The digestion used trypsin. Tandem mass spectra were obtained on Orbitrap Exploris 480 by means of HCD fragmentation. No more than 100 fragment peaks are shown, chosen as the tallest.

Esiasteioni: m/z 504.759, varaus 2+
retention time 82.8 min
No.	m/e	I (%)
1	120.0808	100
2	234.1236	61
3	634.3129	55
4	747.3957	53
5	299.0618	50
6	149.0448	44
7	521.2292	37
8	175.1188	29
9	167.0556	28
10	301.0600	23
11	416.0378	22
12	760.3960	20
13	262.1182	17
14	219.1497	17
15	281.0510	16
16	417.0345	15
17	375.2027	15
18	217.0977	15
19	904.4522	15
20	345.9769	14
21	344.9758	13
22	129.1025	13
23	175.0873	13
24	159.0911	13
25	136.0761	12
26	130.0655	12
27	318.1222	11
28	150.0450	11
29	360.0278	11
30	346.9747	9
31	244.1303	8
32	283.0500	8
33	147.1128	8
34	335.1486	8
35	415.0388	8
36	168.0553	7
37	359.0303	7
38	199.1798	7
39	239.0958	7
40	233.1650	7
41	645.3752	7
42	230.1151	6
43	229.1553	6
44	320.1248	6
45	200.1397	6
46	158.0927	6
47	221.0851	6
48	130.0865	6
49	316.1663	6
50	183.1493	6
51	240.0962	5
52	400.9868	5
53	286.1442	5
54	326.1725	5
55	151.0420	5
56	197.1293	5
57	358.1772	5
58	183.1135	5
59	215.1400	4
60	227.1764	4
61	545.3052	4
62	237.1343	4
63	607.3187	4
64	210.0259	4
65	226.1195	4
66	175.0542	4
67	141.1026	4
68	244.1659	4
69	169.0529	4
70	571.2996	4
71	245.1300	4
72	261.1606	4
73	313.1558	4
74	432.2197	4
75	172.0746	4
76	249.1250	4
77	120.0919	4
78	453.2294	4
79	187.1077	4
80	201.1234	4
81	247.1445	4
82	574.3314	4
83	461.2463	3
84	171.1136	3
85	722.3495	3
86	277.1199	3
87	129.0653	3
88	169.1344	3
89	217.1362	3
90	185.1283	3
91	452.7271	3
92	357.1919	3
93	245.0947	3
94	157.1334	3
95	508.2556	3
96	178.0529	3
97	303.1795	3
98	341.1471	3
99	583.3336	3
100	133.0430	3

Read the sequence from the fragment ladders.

The precursor is at m/z 504.759, its charge is 2+, and its neutral mass is 1007.503 Da.

y-ion series, C-terminus onward, starting at 19.018 (water plus a proton):
y1 175.1188: +156.1010 = R
y2 335.1486: +160.0298 = C(+57.02)
y3 521.2292: +186.0806 = W
y4 634.3129: +113.0837 = L/I
y5 747.3957: +113.0828 = L/I
From the final y ion to the whole peptide (MH+): 261.12 = possibly F + N

b series, read from the N-terminus, starting from a proton (1.007):
b2 262.1182: +261.1109 = possibly F + N
b3 375.2027: +113.0845 = L/I

Reading, N- to C-terminus: (261.1109 Da)LLWC(cam)R (unresolved stretches are given as masses). Each L may be isoleucine.

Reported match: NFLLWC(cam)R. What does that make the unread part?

261.1109: NF, 261.111 by calculation
Its calculated mass is 1007.501 Da, and the precursor gives 1007.503.

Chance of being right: 99%
Assigned peaks:
- 175.1188: y1
- 335.1486: y2
- 521.2292: y3
- 634.3129: y4
- 747.3957: y5
- 262.1182: b2
- 375.2027: b3
- 158.0927: y1-NH3
- 318.1222: y2-NH3
- 245.0947: b2-NH3
- 357.1919: b3-H2O
- 358.1772: b3-NH3
- 234.1236: a2
- 120.0808: imm F
- 133.0430: imm C(cam)
- 159.0911: imm W